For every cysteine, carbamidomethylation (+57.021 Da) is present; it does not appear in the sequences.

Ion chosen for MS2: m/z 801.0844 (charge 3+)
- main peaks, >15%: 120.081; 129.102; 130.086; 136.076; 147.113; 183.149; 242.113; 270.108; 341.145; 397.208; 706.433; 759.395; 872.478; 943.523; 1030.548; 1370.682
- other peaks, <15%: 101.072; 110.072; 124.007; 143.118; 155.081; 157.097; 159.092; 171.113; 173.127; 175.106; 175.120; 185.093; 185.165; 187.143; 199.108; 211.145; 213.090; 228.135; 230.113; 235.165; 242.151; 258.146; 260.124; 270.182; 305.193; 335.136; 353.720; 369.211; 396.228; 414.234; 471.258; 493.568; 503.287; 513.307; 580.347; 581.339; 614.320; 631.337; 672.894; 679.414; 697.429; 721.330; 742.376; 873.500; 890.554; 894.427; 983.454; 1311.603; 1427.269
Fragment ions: {"y1 +K": 147.11, "y4 +DLQ": 503.29, "y5 +Q": 631.34, "y6 +Q": 759.40, "y7 +L": 872.48, "y8 +A": 943.52, "y9 +S": 1030.55, "y13": 1370.68, "b2 +QT": 230.11, "b4 +AI": 414.23, "b7 +IAV": 697.43, "y1-18": 129.10, "y1-17": 130.09, "y2-17": 258.15, "y5-17": 614.32, "y6-17": 742.38, "b2-17": 213.09, "b4-18": 396.23, "b4-17": 397.21, "b6-18": 580.35, "b6-17": 581.34, "b7-18": 679.41, "a1": 101.07, "AV-28 internal": 143.12, "PG internal": 155.08, "AV internal": 171.11, "LQ internal": 242.15, "PGD internal": 270.11, "YGN internal": 335.14, "PGDA internal": 341.15, "imm Y": 136.08}
Sequence: QTAIIAVYGNPGDASALQQDLQK (prob. 0.99)
Modified residues: none; Mass error: +1.2 ppm; Backbone bonds with an ion: 11 of 22; Species: Trypanosoma brucei

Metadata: Origin (species): Trypanosoma brucei. Recorded for this sample: material: cells; time: bloodstream form. Digestion was done with trypsin. Measured on Q Exactive. Note that fragments of known charge are reported as if singly charged.